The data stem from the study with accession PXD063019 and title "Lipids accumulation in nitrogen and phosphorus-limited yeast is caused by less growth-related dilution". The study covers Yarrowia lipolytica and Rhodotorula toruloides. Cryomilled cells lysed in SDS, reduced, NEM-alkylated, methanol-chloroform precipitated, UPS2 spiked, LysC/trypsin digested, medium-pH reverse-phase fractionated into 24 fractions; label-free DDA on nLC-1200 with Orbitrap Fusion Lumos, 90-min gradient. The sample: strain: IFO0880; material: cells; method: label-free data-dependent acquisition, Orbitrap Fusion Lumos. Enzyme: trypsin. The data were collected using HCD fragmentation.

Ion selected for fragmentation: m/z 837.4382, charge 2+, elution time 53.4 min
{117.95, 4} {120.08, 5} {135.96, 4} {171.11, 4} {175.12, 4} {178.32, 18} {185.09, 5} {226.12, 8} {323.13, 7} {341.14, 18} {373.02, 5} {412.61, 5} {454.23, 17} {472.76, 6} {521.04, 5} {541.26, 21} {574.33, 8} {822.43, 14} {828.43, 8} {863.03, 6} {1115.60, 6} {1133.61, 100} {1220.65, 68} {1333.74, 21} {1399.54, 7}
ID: DPQLSPTLSTTTVASR - fairly high, 90%
Mods: none
Chemical formula: C70H120N20O27
Theoretical neutral mass: 1672.8632 Da
Precursor mass error: -0.8 ppm
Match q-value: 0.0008
Fragment matches:
{117.95, 4} [unassigned] {120.08, 5} [unassigned] {135.96, 4} [unassigned] {171.11, 4} [VA internal] {175.12, 4} [y1] {178.32, 18} [unassigned] {185.09, 5} [a2] {226.12, 8} [PQ internal] {323.13, 7} [b3-18] {341.14, 18} [b3] {373.02, 5} [unassigned] {412.61, 5} [unassigned] {454.23, 17} [b4] {472.76, 6} [unassigned] {521.04, 5} [unassigned] {541.26, 21} [b5] {574.33, 8} [unassigned] {822.43, 14} [y8] {828.43, 8} [prec-18^2] {863.03, 6} [unassigned] {1115.60, 6} [y11-18] {1133.61, 100} [y11] {1220.65, 68} [y12] {1333.74, 21} [y13] {1399.54, 7} [unassigned]